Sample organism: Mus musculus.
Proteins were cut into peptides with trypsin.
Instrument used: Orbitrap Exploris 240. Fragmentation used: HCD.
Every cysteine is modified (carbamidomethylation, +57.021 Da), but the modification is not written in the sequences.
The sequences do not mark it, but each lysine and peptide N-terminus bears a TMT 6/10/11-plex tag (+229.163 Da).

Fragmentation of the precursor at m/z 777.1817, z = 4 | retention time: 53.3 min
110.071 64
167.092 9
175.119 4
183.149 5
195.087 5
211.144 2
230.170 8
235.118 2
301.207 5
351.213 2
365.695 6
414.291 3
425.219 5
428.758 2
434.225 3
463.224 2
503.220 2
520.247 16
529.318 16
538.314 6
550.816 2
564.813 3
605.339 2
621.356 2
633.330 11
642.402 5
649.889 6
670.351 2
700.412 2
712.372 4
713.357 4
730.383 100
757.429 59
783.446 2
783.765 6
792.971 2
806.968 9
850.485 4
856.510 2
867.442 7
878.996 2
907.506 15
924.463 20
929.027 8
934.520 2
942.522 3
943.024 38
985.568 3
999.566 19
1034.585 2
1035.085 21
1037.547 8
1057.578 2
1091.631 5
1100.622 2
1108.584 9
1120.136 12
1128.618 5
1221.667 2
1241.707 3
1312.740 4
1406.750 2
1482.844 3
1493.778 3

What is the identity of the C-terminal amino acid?
Arginine, symbol R.

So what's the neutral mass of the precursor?
3104.698 Da, i.e. (m/z − 1.00728) × 4.

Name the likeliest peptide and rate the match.
ALDLDPSKTNVSGGAIALGHPLGGSGSR
Reliability: 0.99

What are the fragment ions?
175.119 = y1 | 463.224 = y5 | 520.247 = y6 | 633.330 = y7 | 730.383 = y8 | 365.695 = y8^2 | 867.442 = y9 | 434.225 = y9^2 | 924.463 = y10 | 1037.547 = y11 | 1108.584 = y12 | 1221.667 = y13 | 1406.750 = y16 | 1493.778 = y17 | 783.765 = y23^3 | 301.207 = b1 | 414.291 = b2 | 529.318 = b3 | 642.402 = b4 | 757.429 = b5 | 649.889 = b8^2 | 700.412 = b9^2 | 806.968 = b11^2 | 850.485 = b12^2 | 878.996 = b13^2 | 907.506 = b14^2 | 943.024 = b15^2 | 999.566 = b16^2 | 1035.085 = b17^2 | 1091.631 = b18^2 | 1120.136 = b19^2 | 503.220 = y6-NH3 | 712.372 = y8-H2O | 713.357 = y8-NH3 | 425.219 = y9-H2O^2 | 167.092 = internal GH-CO | 183.149 = internal PL-CO | 195.087 = internal GH | 211.144 = internal PL | 235.118 = internal HP | 856.510 = internal PSKTNV | 110.071 = imm(H) | 230.170 = whole tag

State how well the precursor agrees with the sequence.
Compared with the calculated m/z (777.1819), the error amounts to -0.2 ppm.

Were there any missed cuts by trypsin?
Yes: after K8 (1 in all).

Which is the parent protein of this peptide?
3-ketoacyl-CoA thiolase, mitochondrial (Acaa2, Q8BWT1), residues 333 to 360.

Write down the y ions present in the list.
y1, y5, y6, y7, y8, y9, y10, y11, y12, y13, y16, y17 and y23.